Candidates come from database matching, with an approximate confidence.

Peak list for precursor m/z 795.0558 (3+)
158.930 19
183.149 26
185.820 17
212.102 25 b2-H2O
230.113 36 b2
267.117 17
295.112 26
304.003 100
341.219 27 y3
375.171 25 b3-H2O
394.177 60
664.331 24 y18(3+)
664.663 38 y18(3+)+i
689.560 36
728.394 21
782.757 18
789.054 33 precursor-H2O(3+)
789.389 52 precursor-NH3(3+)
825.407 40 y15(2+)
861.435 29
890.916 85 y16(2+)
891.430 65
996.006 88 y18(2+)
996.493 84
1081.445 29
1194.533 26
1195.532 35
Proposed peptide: QTYPIMGENNPLHNNVYGPPK
Estimated confidence: 0.90
Next best: none
PTMs: none
Formula: C106H159N29O32S
Calculated monoisotopic mass: 2382.1427 Da
Precursor error: +1.2 ppm
Explained intensity: 44%
Bonds covered: 5 of 20
Protein: Glutamate receptor, ionotropic, N-methyl D-aspartate-associated protein 1a (Glutamate binding) (grinaa, Q1ECY6)
Protein positions: 6-26
Protein's organism: Danio rerio

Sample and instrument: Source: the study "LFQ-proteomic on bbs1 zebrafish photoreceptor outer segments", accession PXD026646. Sample species: Danio rerio. Sample details: material: photoreceptor outer segments (retina); genotype: bbs1 knockout; time: adult, 5 months; extract: sucrose gradient enriched outer segments. The protease used was trypsin. Run on Q Exactive HF, fragmented with HCD.